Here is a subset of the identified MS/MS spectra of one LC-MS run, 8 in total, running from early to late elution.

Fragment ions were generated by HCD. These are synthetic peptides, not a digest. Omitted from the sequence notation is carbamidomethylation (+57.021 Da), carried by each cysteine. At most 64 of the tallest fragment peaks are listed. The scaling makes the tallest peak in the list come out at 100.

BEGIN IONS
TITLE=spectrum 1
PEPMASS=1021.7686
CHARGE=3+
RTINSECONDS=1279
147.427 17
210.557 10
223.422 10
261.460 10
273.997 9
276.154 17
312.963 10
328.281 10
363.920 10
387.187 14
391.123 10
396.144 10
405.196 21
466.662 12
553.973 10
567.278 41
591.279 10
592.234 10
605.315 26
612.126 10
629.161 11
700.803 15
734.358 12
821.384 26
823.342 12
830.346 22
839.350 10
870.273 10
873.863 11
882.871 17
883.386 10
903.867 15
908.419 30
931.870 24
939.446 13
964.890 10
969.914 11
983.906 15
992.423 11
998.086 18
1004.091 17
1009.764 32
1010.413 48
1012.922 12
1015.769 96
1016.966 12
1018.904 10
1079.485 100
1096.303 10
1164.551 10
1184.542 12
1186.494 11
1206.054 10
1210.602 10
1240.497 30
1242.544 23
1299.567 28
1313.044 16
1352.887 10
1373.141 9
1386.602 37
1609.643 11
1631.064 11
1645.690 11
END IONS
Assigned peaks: 276.154 is y(2), 387.187 is y(3)-18, 405.196 is y(3), 567.278 is b(5)-17, 605.315 is y(5), 700.803 is b(14)-18^2+, 734.358 is y(6), 821.384 is y(7), 823.342 is y(16)^2+, 830.346 is b(17)-18^2+, 839.350 is b(17)^2+, 873.863 is b(18)-18^2+, 882.871 is b(18)^2+, 908.419 is y(8), 931.870 is y(18)^2+, 939.446 is b(9)-17, 983.906 is b(20)-18^2+, 1012.922 is b(21)-17^2+, 1015.769 is prec-18^3+, 1018.904 is y(20)^2+, 1079.485 is y(10), 1184.542 is b(12)-17, 1240.497 is y(25)^2+, 1242.544 is y(11), 1299.567 is y(12), 1386.602 is y(13), 1645.690 is y(16)
Potential peptides: {"QPKTEPSTSASSGCGSDSGYGNSSESLEEK": 0.90}
Error: -1.8 ppm
Matched intensity: 59%
Residues the ladder does not order: Q1-E5, P6-A10, G13-C14, G15-D17, G21-N22, S26-L27, E29-K30

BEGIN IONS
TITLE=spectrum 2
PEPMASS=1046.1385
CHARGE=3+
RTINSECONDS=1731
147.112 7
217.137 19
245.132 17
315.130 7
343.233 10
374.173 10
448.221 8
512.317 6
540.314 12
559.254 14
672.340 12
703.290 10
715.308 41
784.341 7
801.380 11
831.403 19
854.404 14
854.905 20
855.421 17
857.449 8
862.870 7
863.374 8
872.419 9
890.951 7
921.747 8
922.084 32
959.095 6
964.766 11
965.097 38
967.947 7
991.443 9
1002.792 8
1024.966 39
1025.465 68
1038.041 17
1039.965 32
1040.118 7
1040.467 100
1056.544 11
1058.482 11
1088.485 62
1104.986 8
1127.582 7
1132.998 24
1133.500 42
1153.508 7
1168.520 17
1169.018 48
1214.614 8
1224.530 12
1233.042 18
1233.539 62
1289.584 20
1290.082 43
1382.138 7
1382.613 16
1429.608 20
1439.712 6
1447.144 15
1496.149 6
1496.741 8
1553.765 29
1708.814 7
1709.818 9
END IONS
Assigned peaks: 147.112 is y(1), 217.137 is a(2), 245.132 is b(2), 315.130 is internal-EGQ, 374.173 is b(3), 559.254 is b(5), 672.340 is b(6), 715.308 is y(14)^2+, 801.380 is b(7), 831.403 is y(9), 854.404 is b(16)^2+, 854.905 is b(16)^2+ M+1, 862.870 is y(17)^2+, 863.374 is y(17)^2+ M+1, 872.419 is b(8), 921.747 is y(27)^3+, 964.766 is y(28)^3+, 1024.966 is b(19)^2+, 1025.465 is b(19)^2+ M+1, 1039.965 is y(20)^2+, 1040.467 is prec-17^3+, 1058.482 is b(10), 1088.485 is y(11), 1132.998 is y(22)^2+, 1133.500 is y(22)^2+ M+1, 1153.508 is b(21)^2+, 1168.520 is y(23)^2+, 1224.530 is y(24)-17^2+, 1233.042 is y(24)^2+, 1289.584 is y(25)^2+, 1290.082 is y(25)^2+ M+1, 1429.608 is y(14)
Potential peptides: {"MLEGQLEAGEPKEGTHPEDPCPGAGAAMEK": 0.90}
Error: -0.3 ppm
Matched intensity: 62%
Residues the ladder does not order: M1-L2, G4-Q5, G9-E10, P11-E13, G14-H16, P17-D19, P20-C21, P22-E29

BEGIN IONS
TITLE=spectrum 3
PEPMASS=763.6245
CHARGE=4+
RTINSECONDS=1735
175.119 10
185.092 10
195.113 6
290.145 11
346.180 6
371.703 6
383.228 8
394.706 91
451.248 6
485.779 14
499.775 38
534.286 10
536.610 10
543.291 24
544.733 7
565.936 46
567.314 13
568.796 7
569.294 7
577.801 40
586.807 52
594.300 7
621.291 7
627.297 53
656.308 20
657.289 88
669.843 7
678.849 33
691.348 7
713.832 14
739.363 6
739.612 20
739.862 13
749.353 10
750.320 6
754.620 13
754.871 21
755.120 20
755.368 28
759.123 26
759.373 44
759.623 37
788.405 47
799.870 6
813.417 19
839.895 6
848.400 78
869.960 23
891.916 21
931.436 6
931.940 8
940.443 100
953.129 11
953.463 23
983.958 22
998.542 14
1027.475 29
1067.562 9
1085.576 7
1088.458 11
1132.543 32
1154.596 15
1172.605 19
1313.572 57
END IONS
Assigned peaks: 175.119 is y(1), 185.092 is internal-SP, 195.113 is b(2), 290.145 is y(2), 383.228 is internal-PTAL, 394.706 is b(8)^2+, 499.775 is b(10)^2+, 534.286 is b(11)-18^2+, 543.291 is b(11)^2+, 544.733 is y(10)^2+, 565.936 is y(16)^3+, 567.314 is internal-PSPTAL, 569.294 is internal-PLSSPS, 577.801 is b(12)-18^2+, 586.807 is b(12)^2+, 594.300 is internal-PRAPGD, 627.297 is y(18)^3+, 656.308 is y(19)^3+, 657.289 is y(12)^2+, 669.843 is b(14)-18^2+, 678.849 is b(14)^2+, 713.832 is y(13)^2+, 739.363 is y(29)^4+, 739.612 is y(29)^4+ M+1, 739.862 is y(29)^4+ M+2, 749.353 is y(14)^2+, 750.320 is y(6), 755.368 is y(22)^3+, 759.123 is prec-18^4+, 759.373 is prec-17^4+, 759.623 is prec-17^4+ M+1, 788.405 is b(8), 799.870 is y(15)^2+, 813.417 is b(17)^2+, 839.895 is y(16)-17^2+, 848.400 is y(16)^2+, 869.960 is b(18)^2+, 891.916 is y(17)^2+, 931.436 is y(18)-18^2+, 931.940 is y(18)-18^2+ M+1, 940.443 is y(18)^2+, 953.129 is y(28)^3+, 953.463 is y(28)^3+ M+1, 983.958 is y(19)^2+, 998.542 is b(10), 1027.475 is y(20)^2+, 1067.562 is b(11)-18, 1085.576 is b(11), 1088.458 is y(10), 1132.543 is y(22)^2+, 1154.596 is b(12)-18, 1172.605 is b(12), 1313.572 is y(12)
Potential peptides: {"PPPRAPGDPLSSPSPTALPQGGSHTETEDR": 0.99}
Error: -0.2 ppm
Matched intensity: 92%
Residues the ladder does not order: P3-D8, P9-L10, P19-Q20, G21-H24, T25-E28

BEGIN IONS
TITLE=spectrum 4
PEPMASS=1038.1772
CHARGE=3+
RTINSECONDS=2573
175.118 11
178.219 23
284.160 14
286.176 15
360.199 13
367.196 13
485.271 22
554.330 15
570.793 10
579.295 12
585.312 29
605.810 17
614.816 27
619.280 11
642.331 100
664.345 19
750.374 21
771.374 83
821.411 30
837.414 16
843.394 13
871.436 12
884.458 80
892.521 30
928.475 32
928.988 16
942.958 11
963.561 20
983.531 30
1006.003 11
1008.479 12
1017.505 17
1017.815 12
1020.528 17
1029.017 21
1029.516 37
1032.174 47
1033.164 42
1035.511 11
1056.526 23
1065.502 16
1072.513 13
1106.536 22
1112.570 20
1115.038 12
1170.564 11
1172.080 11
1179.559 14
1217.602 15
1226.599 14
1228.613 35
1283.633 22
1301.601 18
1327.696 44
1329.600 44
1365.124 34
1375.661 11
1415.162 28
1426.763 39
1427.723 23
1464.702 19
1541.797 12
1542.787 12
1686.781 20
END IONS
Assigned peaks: 175.118 is y(1), 360.199 is y(3), 570.793 is b(10)-17^2+, 579.295 is b(10)^2+, 585.312 is y(5), 605.810 is b(11)-18^2+, 614.816 is b(11)^2+, 642.331 is y(6), 664.345 is b(12)^2+, 771.374 is y(7), 884.458 is y(8), 928.475 is b(8), 942.958 is y(19)^2+, 983.531 is y(9), 1029.017 is y(21)^2+, 1029.516 is y(21)^2+ M+1, 1032.174 is prec-18^3+, 1056.526 is b(9), 1065.502 is b(21)^2+, 1106.536 is b(22)-17^2+, 1112.570 is y(10), 1115.038 is b(22)^2+, 1226.599 is y(11), 1228.613 is b(11), 1283.633 is y(12), 1327.696 is b(12), 1426.763 is b(13), 1541.797 is b(14), 1542.787 is b(14) M+1, 1686.781 is y(17)
Potential peptides: {"SAAGLRWWQTAVVDGSGSGNEVIEGPQNAR": 0.99}
Error: -0.8 ppm
Matched intensity: 58%
Residues the ladder does not order: S1-W8, G15-S18, P26-Q27, N28-A29

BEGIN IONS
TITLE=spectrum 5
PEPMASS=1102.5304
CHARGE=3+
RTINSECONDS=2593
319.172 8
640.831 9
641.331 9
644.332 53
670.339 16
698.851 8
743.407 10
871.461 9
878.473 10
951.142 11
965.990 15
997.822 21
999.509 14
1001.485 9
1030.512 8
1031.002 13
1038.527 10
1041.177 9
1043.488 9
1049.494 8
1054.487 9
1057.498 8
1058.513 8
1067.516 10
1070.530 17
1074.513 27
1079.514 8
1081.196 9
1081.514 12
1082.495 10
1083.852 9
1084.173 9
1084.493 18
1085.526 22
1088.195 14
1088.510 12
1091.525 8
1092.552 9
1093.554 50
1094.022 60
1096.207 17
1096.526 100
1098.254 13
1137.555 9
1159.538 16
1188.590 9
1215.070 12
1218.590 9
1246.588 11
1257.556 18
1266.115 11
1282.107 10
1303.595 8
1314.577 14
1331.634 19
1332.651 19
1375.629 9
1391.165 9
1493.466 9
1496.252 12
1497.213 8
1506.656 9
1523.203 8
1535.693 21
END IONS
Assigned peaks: 319.172 is y(3), 644.332 is y(6), 743.407 is y(7), 871.461 is y(8), 878.473 is b(8), 965.990 is b(17)^2+, 999.509 is y(10), 1030.512 is b(18)^2+, 1096.526 is prec-18^3+, 1159.538 is y(11), 1246.588 is y(12), 1282.107 is b(23)^2+, 1331.634 is b(24)^2+, 1375.629 is y(13)
Potential peptides: {"PQAPQKLDPTLSSCFFIESCGAQVPVEGSR": 0.90}
Error: -4.9 ppm
Matched intensity: 30%
Residues the ladder does not order: P1-D8, P9-I17, G21-A22, P25-E27, G28-R30

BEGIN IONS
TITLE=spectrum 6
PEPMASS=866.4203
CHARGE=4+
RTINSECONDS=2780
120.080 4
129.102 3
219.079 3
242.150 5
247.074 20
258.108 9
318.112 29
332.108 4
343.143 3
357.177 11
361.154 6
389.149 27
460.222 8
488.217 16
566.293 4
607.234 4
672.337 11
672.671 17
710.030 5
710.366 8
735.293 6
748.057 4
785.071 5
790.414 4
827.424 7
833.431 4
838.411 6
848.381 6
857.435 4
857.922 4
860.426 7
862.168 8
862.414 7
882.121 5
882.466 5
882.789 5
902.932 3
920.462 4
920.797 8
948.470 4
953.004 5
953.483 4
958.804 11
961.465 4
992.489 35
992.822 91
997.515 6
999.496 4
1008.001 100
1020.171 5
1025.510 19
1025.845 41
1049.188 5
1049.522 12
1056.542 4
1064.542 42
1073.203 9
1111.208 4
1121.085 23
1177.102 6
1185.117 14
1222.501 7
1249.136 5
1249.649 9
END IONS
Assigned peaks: 120.080 is imm F, 219.079 is a(2), 242.150 is internal-QI, 247.074 is b(2), 258.108 is internal-EQ, 318.112 is b(3), 332.108 is internal-TDD, 357.177 is internal-DAAV, 361.154 is a(4), 389.149 is b(4), 460.222 is a(5), 488.217 is b(5), 566.293 is y(4), 672.337 is y(17)^3+, 672.671 is y(17)^3+ M+1, 710.030 is y(18)^3+, 710.366 is y(18)^3+ M+1, 790.414 is y(20)^3+, 838.411 is y(14)^2+, 862.168 is prec-17^4+, 862.414 is prec-17^4+ M+1, 882.121 is y(22)^3+, 902.932 is y(15)^2+, 920.462 is y(23)^3+, 920.797 is y(23)^3+ M+1, 958.804 is y(24)^3+, 992.489 is y(25)^3+, 992.822 is y(25)^3+ M+1, 1008.001 is y(17)^2+, 1025.510 is y(26)^3+, 1025.845 is y(26)^3+ M+1, 1049.188 is y(27)^3+, 1049.522 is y(27)^3+ M+1, 1064.542 is y(18)^2+, 1111.208 is y(29)^3+, 1121.085 is y(19)^2+, 1185.117 is y(20)^2+, 1222.501 is b(11), 1249.136 is y(21)^2+
Potential peptides: {"MDAAVTDDFQQILPIEQLRSTHASNDYVER": 0.99}
Error: -0.0 ppm
Matched intensity: 83%
Residues the ladder does not order: P14-I15, Q17-D26, Y27-R30

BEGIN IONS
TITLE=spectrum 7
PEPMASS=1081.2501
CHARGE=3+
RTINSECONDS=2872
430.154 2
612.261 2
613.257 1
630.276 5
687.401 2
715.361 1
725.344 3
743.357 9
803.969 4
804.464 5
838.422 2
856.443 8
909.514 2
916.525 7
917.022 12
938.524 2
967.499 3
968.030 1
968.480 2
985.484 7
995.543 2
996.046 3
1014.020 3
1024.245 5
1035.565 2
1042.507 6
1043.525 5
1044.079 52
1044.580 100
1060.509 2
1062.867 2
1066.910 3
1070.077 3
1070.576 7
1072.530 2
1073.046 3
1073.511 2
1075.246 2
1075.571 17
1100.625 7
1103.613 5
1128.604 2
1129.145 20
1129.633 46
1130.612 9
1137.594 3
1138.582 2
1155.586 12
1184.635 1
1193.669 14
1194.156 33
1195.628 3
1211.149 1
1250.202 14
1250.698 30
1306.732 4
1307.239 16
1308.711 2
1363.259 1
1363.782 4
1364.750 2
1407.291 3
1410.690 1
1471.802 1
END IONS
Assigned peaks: 430.154 is b(4), 612.261 is b(6)-18, 613.257 is b(6)-17, 630.276 is b(6), 715.361 is a(7), 725.344 is b(7)-18, 743.357 is b(7), 803.969 is y(14)^2+, 804.464 is y(14)^2+ M+1, 838.422 is b(8)-18, 856.443 is b(8), 916.525 is y(16)^2+, 917.022 is y(16)^2+ M+1, 985.484 is b(9), 995.543 is y(18)^2+, 996.046 is y(18)^2+ M+1, 1035.565 is y(19)-17^2+, 1042.507 is b(10), 1044.079 is y(19)^2+, 1044.580 is y(19)^2+ M+1, 1070.077 is b(20)^2+, 1070.576 is b(20)^2+ M+1, 1075.246 is prec-18^3+, 1075.571 is prec-17^3+, 1100.625 is y(20)^2+, 1103.613 is y(10), 1129.145 is y(21)^2+, 1137.594 is b(11)-18, 1138.582 is b(11)-17, 1155.586 is b(11), 1184.635 is y(22)-18^2+, 1193.669 is y(22)^2+, 1250.202 is y(23)^2+, 1250.698 is y(23)^2+ M+1, 1306.732 is y(24)^2+, 1363.259 is y(25)^2+, 1410.690 is b(14)
Potential peptides: {"GDQESLLLEGLPGTPQPHRLPLAGTTFQLR": 0.90}
Error: +0.9 ppm
Matched intensity: 70%
Residues the ladder does not order: G1-E4, G13-T14, P15-Q16, P17-L20, P21-R30

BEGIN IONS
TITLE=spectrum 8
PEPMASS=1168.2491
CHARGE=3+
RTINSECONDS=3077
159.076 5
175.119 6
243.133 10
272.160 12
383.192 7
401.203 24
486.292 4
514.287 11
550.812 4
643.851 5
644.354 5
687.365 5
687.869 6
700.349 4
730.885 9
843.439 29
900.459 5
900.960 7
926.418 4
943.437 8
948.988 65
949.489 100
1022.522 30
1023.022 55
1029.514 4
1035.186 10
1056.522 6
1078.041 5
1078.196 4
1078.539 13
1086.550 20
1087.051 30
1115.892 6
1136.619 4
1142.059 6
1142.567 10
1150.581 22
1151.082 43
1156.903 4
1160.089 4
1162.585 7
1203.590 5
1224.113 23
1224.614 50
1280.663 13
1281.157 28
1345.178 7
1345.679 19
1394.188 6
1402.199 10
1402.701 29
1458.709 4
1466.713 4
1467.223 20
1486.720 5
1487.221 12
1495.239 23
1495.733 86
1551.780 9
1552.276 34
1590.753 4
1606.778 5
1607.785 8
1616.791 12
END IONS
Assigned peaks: 159.076 is b(2), 175.119 is y(1), 272.160 is b(3), 383.192 is b(4)-18, 401.203 is b(4), 486.292 is a(5), 514.287 is b(5), 550.812 is y(9)^2+, 643.851 is y(10)^2+, 644.354 is y(10)^2+ M+1, 687.365 is y(11)^2+, 687.869 is y(11)^2+ M+1, 700.349 is b(7), 730.885 is y(12)^2+, 843.439 is y(14)^2+, 900.459 is y(15)^2+, 900.960 is y(15)^2+ M+1, 926.418 is b(9)-17, 943.437 is b(9), 948.988 is y(16)^2+, 949.489 is y(16)^2+ M+1, 1022.522 is y(17)^2+, 1023.022 is y(17)^2+ M+1, 1056.522 is b(10), 1078.041 is y(18)-17^2+, 1078.539 is y(18)-17^2+ M+1, 1086.550 is y(18)^2+, 1087.051 is y(18)^2+ M+1, 1142.059 is y(19)-17^2+, 1142.567 is y(19)-17^2+ M+1, 1150.581 is y(19)^2+, 1151.082 is y(19)^2+ M+1, 1203.590 is b(11), 1224.113 is y(20)^2+, 1224.614 is y(20)^2+ M+1, 1280.663 is y(21)^2+, 1281.157 is y(21)^2+ M+1, 1345.178 is y(22)^2+, 1345.679 is y(22)^2+ M+1, 1402.199 is y(23)^2+, 1402.701 is y(23)^2+ M+1, 1466.713 is y(24)^2+, 1486.720 is y(25)-17^2+, 1487.221 is y(25)-17^2+ M+1, 1495.239 is y(25)^2+, 1551.780 is y(26)^2+, 1606.778 is b(14), 1607.785 is y(27)-17^2+
Potential peptides: {"SALELGENELFQQFPNPQSSWVQRTQEALR": 0.99}
Error: -0.6 ppm
Matched intensity: 79%
Residues the ladder does not order: S1-A2, P17-Q18, V22-L29